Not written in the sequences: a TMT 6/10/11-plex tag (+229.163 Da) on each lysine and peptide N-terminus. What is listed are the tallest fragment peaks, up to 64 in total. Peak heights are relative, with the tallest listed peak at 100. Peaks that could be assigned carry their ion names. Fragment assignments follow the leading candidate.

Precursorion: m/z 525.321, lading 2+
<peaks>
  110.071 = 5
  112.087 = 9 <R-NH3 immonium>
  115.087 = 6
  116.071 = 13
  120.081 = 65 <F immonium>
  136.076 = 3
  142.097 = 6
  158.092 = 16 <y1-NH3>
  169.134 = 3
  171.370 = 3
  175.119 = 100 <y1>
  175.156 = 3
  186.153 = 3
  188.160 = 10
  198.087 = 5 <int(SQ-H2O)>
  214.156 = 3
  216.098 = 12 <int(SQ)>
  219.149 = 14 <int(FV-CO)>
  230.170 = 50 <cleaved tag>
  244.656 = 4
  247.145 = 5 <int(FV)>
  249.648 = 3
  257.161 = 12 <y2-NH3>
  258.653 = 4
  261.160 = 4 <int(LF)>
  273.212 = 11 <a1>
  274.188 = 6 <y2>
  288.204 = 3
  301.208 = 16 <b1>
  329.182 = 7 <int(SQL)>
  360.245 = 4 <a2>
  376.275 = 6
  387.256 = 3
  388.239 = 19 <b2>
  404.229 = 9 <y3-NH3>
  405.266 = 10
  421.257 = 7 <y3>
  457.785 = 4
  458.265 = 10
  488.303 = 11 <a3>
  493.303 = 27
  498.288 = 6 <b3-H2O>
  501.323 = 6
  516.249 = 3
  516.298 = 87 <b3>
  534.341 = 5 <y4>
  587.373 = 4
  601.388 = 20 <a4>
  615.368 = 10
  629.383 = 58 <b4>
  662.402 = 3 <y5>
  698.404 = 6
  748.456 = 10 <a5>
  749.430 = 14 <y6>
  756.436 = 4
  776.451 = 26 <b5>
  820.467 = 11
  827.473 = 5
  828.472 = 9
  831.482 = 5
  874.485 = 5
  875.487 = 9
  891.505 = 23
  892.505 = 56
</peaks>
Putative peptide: ASQLFVR
Est. probability: 0.99
Mods: only the fixed ones
Molecular formula: C45[13C]4H81N12[15N]O12
Matched intensity: 68%
Bonds covered: 6 of 6
Protein's organism: Homo sapiens
Neutral mass: 1048.627 Da
Cleavage: one end was not made by the enzyme

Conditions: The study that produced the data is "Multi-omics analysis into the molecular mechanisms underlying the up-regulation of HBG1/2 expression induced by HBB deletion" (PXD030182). This sample is of Homo sapiens origin. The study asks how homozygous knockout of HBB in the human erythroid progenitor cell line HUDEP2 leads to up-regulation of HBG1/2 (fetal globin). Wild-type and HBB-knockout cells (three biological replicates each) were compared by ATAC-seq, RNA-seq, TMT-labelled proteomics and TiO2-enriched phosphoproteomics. Sample conditions: strain: HUDEP2; material: cells; mixed conditions: wild type and HBB knockout. enzyme=trypsin. The spectra come from LTQ Orbitrap, and fragmentation was by HCD.